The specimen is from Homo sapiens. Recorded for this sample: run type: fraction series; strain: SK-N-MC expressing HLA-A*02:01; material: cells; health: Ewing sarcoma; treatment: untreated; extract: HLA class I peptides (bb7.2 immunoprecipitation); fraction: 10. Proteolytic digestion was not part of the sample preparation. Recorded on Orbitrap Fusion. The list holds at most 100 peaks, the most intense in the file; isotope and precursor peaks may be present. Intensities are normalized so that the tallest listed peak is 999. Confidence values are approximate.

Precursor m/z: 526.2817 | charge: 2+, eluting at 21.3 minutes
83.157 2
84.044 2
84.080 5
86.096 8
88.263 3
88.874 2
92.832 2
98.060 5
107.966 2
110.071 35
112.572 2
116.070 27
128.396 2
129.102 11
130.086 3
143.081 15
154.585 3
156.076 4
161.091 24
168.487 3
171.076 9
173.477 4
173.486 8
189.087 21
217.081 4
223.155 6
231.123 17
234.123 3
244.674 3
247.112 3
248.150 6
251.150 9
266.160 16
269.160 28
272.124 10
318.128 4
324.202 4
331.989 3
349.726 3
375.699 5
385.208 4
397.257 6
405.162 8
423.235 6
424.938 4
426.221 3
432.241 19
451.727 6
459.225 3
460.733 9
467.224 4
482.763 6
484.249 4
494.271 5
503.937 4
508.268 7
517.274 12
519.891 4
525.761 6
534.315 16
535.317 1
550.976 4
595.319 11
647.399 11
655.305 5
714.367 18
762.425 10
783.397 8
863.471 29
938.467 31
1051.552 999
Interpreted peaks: 269.160 y2, 397.257 y3, 534.315 y4, 647.399 y5, 324.202 y5²⁺, 762.425 y6, 863.471 y7, 432.241 y7²⁺, 482.763 y8²⁺, 189.087 b2, 405.162 b4, 655.305 b6, 783.397 b7, 460.733 b8²⁺, 251.150 y2-H2O, 423.235 y7-H2O²⁺, 171.076 b2-H2O, 272.124 b3-H2O, 451.727 b8-H2O²⁺, 161.091 a2, 517.274 precursor-H2O²⁺, 1051.552 precursor, 84.080 imm. K-NH3, 86.096 imm. L/I, 110.071 imm. H, 535.317 y4 isotope
Possible identities: {"STTDIHKHL": "90%"}
Chemical formula: C45H74N14O15; Precursor error: +2.9 ppm; Share of listed intensity explained: 82%; Bonds covered: 8 of 8; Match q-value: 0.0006; Source protein: Glycogenin-2 (GYG2, O15488); Position in protein: 208-216; Measured neutral mass: 1050.549 Da